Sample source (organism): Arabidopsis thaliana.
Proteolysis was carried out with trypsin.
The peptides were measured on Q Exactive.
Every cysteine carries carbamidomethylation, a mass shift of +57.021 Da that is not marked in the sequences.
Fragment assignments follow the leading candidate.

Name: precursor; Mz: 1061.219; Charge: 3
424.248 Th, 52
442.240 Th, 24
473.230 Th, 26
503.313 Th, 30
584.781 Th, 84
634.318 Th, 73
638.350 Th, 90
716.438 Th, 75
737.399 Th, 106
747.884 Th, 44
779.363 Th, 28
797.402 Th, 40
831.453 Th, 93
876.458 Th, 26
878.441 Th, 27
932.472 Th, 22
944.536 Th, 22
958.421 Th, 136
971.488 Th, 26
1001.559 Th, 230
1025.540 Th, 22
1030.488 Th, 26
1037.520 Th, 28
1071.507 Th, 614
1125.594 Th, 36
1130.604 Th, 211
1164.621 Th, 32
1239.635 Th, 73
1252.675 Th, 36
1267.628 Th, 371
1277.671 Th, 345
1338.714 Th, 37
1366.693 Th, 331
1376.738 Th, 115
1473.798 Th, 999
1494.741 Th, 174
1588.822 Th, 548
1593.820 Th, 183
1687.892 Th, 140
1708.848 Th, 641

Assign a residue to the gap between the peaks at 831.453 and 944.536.
Subtraction gives 113.083, which matches the residue mass of leucine or isoleucine (L/I) (113.084).

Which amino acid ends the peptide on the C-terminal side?
Lysine, i.e. K.

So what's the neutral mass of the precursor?
3180.635 Da. Working: subtract the proton mass 1.00728 from the m/z, then multiply by 3.

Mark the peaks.
503.313: y5 | 584.781: b11²⁺ | 634.318: b12²⁺ | 638.350: internal-PVVQVD | 716.438: y8 | 737.399: y15²⁺ | 747.884: b14²⁺ | 797.402: b15²⁺ | 831.453: y9 | 944.536: y10 | 958.421: b9 | 1001.559: y11 | 1071.507: b10 | 1130.604: y12 | 1239.635: a12 | 1267.628: b12 | 1277.671: y13 | 1366.693: b13 | 1376.738: y14 | 1473.798: y15 | 1494.741: b14 | 1588.822: y16 | 1593.820: b15 | 1687.892: y17 | 1708.848: b16

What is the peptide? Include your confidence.
#1 DQSPGTRSEIPVVQVDPVFEGLDGGVGSLVK (99%)